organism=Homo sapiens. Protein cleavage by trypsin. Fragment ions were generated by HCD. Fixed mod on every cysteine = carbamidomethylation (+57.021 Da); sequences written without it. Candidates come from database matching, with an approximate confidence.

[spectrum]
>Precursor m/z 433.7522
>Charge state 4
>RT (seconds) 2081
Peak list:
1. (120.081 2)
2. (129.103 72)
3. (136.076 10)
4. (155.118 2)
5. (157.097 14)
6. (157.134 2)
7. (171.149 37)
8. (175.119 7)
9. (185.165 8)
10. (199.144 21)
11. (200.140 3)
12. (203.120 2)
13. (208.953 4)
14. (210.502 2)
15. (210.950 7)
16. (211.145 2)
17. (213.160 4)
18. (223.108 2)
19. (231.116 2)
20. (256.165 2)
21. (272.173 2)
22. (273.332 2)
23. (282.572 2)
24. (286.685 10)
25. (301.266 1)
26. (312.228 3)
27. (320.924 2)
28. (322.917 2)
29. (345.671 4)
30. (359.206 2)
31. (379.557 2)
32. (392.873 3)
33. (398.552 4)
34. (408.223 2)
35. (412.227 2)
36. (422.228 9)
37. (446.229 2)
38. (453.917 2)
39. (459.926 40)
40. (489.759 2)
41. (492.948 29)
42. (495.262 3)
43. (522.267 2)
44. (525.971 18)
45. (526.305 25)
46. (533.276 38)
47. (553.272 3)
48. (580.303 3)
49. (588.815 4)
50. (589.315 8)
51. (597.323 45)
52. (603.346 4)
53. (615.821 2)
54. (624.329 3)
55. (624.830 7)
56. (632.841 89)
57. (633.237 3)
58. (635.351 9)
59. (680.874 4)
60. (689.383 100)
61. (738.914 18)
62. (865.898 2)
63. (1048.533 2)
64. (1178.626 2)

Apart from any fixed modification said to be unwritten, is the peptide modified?
Modifications to report: none.

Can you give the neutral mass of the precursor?
1730.980 Da = 4 × (m/z − 1.00728).

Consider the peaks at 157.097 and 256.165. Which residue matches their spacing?
For a gap of 99.068, the match is valine (V), with residue mass 99.068.

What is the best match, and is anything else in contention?
GVVVLAKSYNEQRIR 0.99

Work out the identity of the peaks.
ion	m/z
y1	175.119
y4++	286.685
y7++	489.759
y8++	533.276
y9++	597.323
y9+++	398.552
y10++	632.841
y10+++	422.228
y11++	689.383
y11+++	459.926
y12++	738.914
y12+++	492.948
y13+++	525.971
b2	157.097
b3	256.165
y9-NH3++	588.815
y10-NH3++	624.329
y11-NH3++	680.874
a2	129.103
internal VV-CO	171.149
internal VL-CO	185.165
internal VV	199.144
internal AK	200.140
internal VL	213.160
internal VVL	312.228
Y immonium	136.076
y13+++ 13C	526.305

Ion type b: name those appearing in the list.
b2 and b3.

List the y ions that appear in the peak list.
y1, y4, y7, y8, y9, y10, y11, y12 and y13.

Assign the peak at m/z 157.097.
m/z 157.097 is assigned as b2, that is, the first 2 residues (GV), charge 1+.

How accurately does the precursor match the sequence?
Theoretical m/z = 433.7521, thus error = +0.3 ppm.